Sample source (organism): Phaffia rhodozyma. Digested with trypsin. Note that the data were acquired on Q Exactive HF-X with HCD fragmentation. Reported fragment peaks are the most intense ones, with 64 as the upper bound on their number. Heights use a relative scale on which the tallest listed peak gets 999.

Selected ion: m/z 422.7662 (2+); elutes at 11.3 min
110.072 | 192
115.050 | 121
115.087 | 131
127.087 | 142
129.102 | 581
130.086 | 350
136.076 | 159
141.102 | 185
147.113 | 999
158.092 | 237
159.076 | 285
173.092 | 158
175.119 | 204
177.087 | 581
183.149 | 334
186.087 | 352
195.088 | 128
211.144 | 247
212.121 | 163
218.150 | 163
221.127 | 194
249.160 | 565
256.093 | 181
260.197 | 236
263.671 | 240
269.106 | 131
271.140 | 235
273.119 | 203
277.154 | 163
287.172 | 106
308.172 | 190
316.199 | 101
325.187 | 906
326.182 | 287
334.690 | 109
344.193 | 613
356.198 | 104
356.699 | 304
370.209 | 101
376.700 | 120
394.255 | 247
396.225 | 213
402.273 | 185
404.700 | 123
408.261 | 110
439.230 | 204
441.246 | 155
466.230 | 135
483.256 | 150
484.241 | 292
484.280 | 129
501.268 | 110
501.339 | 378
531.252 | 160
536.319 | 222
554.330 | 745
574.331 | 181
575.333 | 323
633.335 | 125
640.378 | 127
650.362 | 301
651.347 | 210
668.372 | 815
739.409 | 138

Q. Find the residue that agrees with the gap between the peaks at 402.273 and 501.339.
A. The residue matching the gap of 99.066 is valine (V), residue mass 99.068.

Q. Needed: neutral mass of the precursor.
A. 843.518 Da, which is the difference m/z − 1.00728 multiplied by 2.

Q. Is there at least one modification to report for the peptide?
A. Yes, it carries a diglycine remnant of ubiquitin on K2.

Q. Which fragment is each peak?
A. 147.113 y1, 218.150 y2, 402.273 y4, 501.339 y5, 344.193 b2, 129.102 y1-H2O, 130.086 y1-NH3, 326.182 b2-H2O, 316.199 a2

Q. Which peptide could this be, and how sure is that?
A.
  TK[GG]VALAK 0.99